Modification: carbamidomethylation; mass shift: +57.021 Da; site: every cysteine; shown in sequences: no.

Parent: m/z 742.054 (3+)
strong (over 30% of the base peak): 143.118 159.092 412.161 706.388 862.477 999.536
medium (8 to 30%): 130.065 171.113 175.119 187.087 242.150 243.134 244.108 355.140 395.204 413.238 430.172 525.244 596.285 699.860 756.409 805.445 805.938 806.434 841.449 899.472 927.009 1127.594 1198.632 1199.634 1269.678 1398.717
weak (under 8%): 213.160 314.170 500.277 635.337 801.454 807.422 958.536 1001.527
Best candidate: EGWGLAVIEAAQHGVPTIGYR [confident]
Modified residues: none | Bond coverage: 13 of 20 | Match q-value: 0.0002
Fragment annotation:
imm W 159.092
y6+ 706.388
y8+ 862.477
b4-H2O+ 412.161
y9+ 999.536
int GL-CO 143.118
y15++ iso1 806.434
y14++ 756.409
int GL 171.113
y1+ 175.119
y16++ 841.449
b3-H2O+ 355.140
y10+ 1127.594
b6-H2O+ 596.285
y15++ 805.938
y12+ 1269.678
b4+ 430.172
int GLA 242.150
y3+ 395.204
b5-H2O+ 525.244
y13++ 699.860
int IE 243.134
y11+ iso1 1199.634
int AVIE 413.238
y13+ 1398.717
y11+ 1198.632
int GW 244.108
y9++ 500.277
int IEA 314.170
y12++ 635.337
int VI 213.160

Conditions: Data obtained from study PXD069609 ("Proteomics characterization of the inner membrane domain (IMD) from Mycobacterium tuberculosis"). The origin of the sample is Mycobacterium tuberculosis TBR27. Recorded for this sample: material: inner membrane domain fraction; medium: Middlebrook 7H9 with OADC. The digest was prepared with trypsin. Spectra from Q Exactive.